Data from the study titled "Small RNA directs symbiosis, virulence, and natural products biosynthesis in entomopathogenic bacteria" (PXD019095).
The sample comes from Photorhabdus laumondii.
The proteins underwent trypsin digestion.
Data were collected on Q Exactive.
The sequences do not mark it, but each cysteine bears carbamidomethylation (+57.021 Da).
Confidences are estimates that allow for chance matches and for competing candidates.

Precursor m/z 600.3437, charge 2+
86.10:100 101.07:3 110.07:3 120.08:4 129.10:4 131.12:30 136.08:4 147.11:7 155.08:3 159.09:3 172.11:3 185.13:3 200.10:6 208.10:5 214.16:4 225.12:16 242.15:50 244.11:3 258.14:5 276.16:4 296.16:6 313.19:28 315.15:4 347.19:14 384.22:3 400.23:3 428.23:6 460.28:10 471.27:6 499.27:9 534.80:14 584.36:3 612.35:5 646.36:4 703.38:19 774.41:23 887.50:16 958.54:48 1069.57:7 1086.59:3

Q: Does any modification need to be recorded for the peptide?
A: No modifications to list.

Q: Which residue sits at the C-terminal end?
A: Lysine, K.

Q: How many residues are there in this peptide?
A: It contains 11 residues.

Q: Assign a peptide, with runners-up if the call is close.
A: IQALAGWIAEK
Probability correct: 0.99

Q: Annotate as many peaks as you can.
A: immonium L/I 86.10, immonium Q 101.07, y1-18 129.10, y1 147.11, immonium W 159.09, internal QA-28 172.11, internal AL 185.13, internal QA 200.10, a2 214.16, b2-17 225.12, b2 242.15, internal GW 244.11, y2-18 258.14, y2 276.16, b3-17 296.16, b3 313.19, internal AGW 315.15, y3 347.19, internal QALA 384.22, internal LAGW 428.23, y4 460.28, y10-18(2+) 534.80, y5 646.36, y6 703.38, y7 774.41, y8 887.50, y9 958.54, y10-17 1069.57, y10 1086.59

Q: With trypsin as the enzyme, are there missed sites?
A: Zero missed sites.

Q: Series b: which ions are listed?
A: b2 and b3.

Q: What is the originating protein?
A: Glycine--tRNA ligase beta subunit (glyS, Q7MB99), residues 368 to 378.